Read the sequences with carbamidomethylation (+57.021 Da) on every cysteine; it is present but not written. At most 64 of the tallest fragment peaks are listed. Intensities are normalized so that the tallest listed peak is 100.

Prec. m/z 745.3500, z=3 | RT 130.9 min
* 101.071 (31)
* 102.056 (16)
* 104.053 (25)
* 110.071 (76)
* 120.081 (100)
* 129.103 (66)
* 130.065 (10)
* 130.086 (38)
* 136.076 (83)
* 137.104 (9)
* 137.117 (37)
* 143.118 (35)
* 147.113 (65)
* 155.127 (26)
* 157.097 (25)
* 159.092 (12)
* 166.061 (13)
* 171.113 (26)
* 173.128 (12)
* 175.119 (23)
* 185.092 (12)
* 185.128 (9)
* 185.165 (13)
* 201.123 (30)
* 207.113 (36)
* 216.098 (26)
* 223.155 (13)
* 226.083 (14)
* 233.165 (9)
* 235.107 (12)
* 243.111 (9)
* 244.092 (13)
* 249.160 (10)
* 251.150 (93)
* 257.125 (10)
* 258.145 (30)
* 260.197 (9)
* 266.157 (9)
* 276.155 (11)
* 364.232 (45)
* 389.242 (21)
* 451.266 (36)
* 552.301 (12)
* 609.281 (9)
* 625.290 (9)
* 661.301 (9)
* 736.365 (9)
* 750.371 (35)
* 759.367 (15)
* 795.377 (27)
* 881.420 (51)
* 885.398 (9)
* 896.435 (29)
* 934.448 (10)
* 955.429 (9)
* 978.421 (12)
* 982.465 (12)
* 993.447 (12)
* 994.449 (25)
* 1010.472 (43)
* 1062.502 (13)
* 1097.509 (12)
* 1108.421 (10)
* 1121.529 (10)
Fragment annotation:
m/z 147.113: y(1)
m/z 276.155: y(2)
m/z 389.242: y(3)
m/z 552.301: y(4)
m/z 795.377: y(6)
m/z 896.435: y(7)
m/z 1010.472: y(8)
m/z 251.150: b(2)
m/z 364.232: b(3)
m/z 451.266: b(4)
m/z 750.371: b(7)
m/z 881.420: b(8)
m/z 982.465: b(9)
m/z 129.103: y(1)-H2O
m/z 130.086: y(1)-NH3
m/z 258.145: y(2)-H2O
m/z 993.447: y(8)-NH3
m/z 1121.529: y(9)-NH3
m/z 661.301: b(12)-NH3++
m/z 223.155: a(2)
m/z 157.097: SP-CO internal
m/z 173.128: IS-CO internal
m/z 185.092: SP internal
m/z 201.123: IS internal
m/z 216.098: TN internal
m/z 226.083: NE-H2O internal
m/z 244.092: NE internal
m/z 101.071: imm. Q
m/z 102.056: imm. E
m/z 104.053: imm. M
m/z 110.071: imm. H
m/z 136.076: imm. Y
Best match: LHISPSN[+0.9840]MTNQNTNEYLEK
ID confidence: confident, 99%
PTMs: deamidation on N7
Formula: C94H148N26O35S
Intensity explained: 64%
Organism: Homo sapiens
Measured neutral mass: 2233.028 Da

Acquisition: In terms of species, the sample is from Homo sapiens. Recorded for this sample: material: formalin-fixed paraffin-embedded tumor tissue; clinical group: diffuse large B-cell lymphoma; mixed: patient tumor and super-SILAC cell line standard; extract: tryptic peptides, strong anion exchange fractionation. For digestion, trypsin was used. Acquired with HCD fragmentation.